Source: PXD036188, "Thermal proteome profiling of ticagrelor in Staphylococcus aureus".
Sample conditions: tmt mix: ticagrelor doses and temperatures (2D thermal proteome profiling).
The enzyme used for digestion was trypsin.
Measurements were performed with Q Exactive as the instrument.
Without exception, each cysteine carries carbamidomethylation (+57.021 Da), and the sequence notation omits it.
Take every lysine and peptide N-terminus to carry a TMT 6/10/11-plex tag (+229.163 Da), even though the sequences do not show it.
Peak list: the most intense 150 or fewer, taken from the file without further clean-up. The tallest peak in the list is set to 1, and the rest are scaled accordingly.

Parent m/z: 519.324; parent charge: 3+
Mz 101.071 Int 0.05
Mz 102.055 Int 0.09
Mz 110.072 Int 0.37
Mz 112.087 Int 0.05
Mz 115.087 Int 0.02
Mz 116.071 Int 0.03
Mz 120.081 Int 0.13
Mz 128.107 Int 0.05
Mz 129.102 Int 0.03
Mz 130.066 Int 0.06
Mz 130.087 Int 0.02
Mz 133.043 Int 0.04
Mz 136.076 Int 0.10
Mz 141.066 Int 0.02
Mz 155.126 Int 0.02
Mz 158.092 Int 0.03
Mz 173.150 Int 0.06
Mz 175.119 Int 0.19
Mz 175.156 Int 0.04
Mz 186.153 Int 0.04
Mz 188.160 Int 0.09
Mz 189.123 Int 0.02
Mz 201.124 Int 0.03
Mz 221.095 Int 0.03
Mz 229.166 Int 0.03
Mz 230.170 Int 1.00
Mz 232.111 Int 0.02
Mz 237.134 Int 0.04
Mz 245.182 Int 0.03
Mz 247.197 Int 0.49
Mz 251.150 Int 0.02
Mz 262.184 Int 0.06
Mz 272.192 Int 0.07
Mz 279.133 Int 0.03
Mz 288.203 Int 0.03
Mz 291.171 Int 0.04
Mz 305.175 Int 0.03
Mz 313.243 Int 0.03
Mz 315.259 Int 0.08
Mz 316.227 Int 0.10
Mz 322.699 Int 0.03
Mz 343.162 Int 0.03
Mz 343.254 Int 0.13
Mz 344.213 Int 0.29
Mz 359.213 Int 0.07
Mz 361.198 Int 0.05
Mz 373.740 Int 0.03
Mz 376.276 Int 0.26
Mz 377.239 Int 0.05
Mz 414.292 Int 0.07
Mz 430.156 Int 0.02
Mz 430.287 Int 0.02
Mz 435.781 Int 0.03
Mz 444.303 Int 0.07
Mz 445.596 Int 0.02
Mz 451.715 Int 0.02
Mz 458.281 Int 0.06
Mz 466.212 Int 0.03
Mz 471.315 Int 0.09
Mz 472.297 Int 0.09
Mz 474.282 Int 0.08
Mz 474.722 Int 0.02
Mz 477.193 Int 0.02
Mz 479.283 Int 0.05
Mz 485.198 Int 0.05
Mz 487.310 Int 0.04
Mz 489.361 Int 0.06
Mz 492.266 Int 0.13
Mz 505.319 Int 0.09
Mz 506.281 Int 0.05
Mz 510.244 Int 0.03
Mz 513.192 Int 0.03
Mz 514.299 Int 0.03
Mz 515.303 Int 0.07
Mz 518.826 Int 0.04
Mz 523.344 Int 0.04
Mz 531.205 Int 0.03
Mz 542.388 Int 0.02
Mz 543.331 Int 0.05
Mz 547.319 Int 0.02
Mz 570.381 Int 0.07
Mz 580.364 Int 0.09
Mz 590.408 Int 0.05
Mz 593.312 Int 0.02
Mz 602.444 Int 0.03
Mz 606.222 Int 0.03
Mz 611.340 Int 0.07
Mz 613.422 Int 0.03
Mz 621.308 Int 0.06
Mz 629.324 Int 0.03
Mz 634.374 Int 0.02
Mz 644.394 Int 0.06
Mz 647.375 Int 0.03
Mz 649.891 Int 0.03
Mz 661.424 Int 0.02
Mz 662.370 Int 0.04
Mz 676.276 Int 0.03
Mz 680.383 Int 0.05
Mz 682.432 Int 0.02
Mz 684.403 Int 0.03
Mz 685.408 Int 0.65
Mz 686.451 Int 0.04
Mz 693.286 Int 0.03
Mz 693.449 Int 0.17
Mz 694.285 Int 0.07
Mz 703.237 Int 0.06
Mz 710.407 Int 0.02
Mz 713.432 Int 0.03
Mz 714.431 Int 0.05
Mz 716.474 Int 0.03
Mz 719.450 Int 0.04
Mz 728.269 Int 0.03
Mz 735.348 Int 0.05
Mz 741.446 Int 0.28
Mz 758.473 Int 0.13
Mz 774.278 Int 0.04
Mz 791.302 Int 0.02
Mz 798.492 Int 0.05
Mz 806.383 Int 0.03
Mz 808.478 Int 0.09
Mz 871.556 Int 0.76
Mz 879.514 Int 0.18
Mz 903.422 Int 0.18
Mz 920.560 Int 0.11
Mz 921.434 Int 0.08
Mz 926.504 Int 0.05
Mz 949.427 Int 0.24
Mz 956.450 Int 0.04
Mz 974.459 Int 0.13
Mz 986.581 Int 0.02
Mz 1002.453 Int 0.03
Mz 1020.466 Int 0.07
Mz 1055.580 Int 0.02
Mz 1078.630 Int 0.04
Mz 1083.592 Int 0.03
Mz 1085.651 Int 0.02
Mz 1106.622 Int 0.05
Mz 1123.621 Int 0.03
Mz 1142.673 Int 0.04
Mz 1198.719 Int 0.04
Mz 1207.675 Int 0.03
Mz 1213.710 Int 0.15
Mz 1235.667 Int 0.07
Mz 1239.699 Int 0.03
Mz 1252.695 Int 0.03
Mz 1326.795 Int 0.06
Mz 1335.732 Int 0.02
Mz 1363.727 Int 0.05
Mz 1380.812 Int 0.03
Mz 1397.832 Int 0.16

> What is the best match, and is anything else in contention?
IAGVDIPREK, probability 99%

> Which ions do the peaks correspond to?
y1 at 376.28, y2 at 505.32, y3 at 661.42, y4 at 758.47, y5 at 871.56, y6 at 986.58, y7 at 1085.65, y7^2 at 543.33, y8 at 1142.67, y9 at 1213.71, b1 at 343.25, b2 at 414.29, b3 at 471.32, b4 at 570.38, b5 at 685.41, b6 at 798.49, y2-H2O at 487.31, y3-NH3 at 644.39, y3-NH3^2 at 322.70, y4-NH3 at 741.45, a1 at 315.26, a4 at 542.39, internal AGVD at 343.16, Imm-E at 102.06, Imm-R-NH3 at 112.09, intact tag at 230.17